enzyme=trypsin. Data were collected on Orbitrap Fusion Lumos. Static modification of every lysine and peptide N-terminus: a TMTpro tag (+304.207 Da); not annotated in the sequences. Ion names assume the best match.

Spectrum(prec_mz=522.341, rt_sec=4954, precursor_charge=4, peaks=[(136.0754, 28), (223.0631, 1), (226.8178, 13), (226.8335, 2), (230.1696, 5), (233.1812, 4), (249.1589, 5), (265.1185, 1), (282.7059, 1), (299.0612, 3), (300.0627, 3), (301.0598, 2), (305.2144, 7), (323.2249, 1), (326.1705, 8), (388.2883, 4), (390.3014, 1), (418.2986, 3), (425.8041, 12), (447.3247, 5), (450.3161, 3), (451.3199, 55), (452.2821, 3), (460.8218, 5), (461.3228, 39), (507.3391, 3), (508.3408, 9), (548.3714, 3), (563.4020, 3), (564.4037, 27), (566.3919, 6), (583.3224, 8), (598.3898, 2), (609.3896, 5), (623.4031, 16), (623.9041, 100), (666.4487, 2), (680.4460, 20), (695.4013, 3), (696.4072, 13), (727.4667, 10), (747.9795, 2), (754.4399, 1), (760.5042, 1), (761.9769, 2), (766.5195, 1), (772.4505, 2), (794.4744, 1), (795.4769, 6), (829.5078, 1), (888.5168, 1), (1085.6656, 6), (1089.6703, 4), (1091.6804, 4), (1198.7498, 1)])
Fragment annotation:
m/z 136.0754: immonium Y
m/z 282.7059: y2(2+)
m/z 305.2144: cleaved tag
m/z 326.1705: internal PLD
m/z 390.3014: a1
m/z 418.2986: b1
m/z 425.8041: b2(2+)
m/z 451.3199: y1
m/z 461.3228: b3(2+)
m/z 564.4037: y2
m/z 566.3919: b5(2+)
m/z 623.9041: b6(2+)
m/z 680.4460: b7(2+)
m/z 727.4667: y3
m/z 761.9769: b8(2+)
Possible sequences:
* LKAPLDIYLK [99%]
Modifications: only the fixed ones
Molecular formula: C81[13C]21H171N15[15N]6O23
Matched intensity: 67%
Backbone bonds with an ion: 8 of 9
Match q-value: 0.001
Neutral mass: 2085.335 Da
Order not fixed by the main ion series: P4-L5